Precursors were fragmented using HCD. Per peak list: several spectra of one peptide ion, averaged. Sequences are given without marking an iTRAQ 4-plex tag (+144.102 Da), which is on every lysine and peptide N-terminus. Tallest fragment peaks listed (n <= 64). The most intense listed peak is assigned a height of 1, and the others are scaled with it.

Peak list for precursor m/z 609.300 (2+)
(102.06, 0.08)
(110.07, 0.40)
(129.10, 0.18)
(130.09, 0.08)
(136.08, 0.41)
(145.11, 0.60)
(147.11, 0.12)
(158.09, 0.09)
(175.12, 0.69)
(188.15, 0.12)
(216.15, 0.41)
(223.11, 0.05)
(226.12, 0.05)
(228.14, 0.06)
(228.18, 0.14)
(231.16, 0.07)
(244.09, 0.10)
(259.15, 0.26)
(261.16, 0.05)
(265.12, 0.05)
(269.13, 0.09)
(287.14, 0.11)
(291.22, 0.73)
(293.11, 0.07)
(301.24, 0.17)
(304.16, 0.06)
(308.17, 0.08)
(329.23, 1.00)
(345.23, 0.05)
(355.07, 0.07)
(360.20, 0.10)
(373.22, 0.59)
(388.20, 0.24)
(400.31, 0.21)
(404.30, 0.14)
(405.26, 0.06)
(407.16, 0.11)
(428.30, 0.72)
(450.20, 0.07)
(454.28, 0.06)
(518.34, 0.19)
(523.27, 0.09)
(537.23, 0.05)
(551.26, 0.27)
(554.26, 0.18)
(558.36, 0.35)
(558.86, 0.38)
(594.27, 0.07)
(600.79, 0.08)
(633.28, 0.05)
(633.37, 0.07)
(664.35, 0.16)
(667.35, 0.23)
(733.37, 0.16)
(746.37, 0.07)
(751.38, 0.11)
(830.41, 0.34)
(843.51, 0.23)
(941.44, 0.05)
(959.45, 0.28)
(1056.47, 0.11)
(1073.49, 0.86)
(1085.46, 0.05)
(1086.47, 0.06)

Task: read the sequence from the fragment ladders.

Precursor m/z = 609.300, charge = 2+, neutral mass = 1216.585 Da.

The y series is read from the C-terminus and starts from water plus a proton (19.018):
y1 175.12: +156.10 = R
y2 304.16: +129.04 = E
y4 554.26: +250.10 = maybe S + Y; order not shown
y5 667.35: +113.09 = L/I
y6 830.41: +163.06 = Y
y7 959.45: +129.04 = E
Delta mass, final y ion to intact peptide (MH+): 258.14 = N with the terminal +144.10

b series (read from the N-terminus; start 1.007, a proton):
b1 259.15: +258.14 = N with the terminal +144.10
b2 388.20: +129.05 = E
b3 551.26: +163.06 = Y
b4 664.35: +113.09 = L/I
b5 751.38: +87.03 = S
Final b -> MH+ less water: 448.20 = an unassigned stretch

Joining the ladders at b 751.38 and y 304.16: 163.06 = Y

The assignment is NEYLSYER, and calculation gives its mass as 1216.585 Da. Caveat: nothing in these steps tells L from I.

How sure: 99%
Ions assigned: 102.06 -> immonium E; 136.08 -> immonium Y; 145.11 -> intact tag; 158.09 -> y1-NH3; 175.12 -> y1; 231.16 -> a1; 259.15 -> b1; 287.14 -> y2-NH3; 304.16 -> y2; 360.20 -> a2; 388.20 -> b2; 450.20 -> y3-NH3; 523.27 -> a3; 537.23 -> y4-NH3; 551.26 -> b3; 554.26 -> y4; 600.79 -> p-NH3^2+; 664.35 -> b4; 667.35 -> y5; 733.37 -> b5-H2O; 751.38 -> b5; 830.41 -> y6; 941.44 -> y7-H2O; 959.45 -> y7